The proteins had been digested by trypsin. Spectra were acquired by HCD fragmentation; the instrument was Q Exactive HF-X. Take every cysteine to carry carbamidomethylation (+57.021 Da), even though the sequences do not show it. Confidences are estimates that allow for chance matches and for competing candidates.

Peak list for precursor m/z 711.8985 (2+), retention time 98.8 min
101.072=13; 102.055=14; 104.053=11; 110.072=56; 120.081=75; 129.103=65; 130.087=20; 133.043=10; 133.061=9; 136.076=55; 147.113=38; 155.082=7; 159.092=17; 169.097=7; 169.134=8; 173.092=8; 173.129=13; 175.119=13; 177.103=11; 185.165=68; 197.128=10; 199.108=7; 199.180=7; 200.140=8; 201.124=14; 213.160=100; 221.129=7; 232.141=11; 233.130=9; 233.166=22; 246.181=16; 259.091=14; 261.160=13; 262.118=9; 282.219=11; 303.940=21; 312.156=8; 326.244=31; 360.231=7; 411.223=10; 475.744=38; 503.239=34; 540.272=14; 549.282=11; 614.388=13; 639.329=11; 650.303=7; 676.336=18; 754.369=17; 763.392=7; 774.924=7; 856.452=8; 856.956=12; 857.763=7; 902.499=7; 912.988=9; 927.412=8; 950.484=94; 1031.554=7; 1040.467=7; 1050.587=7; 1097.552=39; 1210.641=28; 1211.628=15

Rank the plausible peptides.
IVIFPVDVETYK
Reliability: 0.99

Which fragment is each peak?
102.055 is Imm-E, 120.081 is Imm-F, 129.103 is y1-H2O, 130.087 is y1-NH3, 136.076 is Imm-Y, 147.113 is y1, 169.134 is internal-PV-CO, 185.165 is a2, 197.128 is internal-PV, 213.160 is b2, 233.166 is internal-IF-CO, 261.160 is internal-IF, 312.156 is internal-PVD, 326.244 is b3, 360.231 is internal-VIF, 411.223 is y3, 475.744 is y8^2, 540.272 is y4, 549.282 is y9^2, 639.329 is y5, 754.369 is y6, 950.484 is y8, 1097.552 is y9, 1210.641 is y10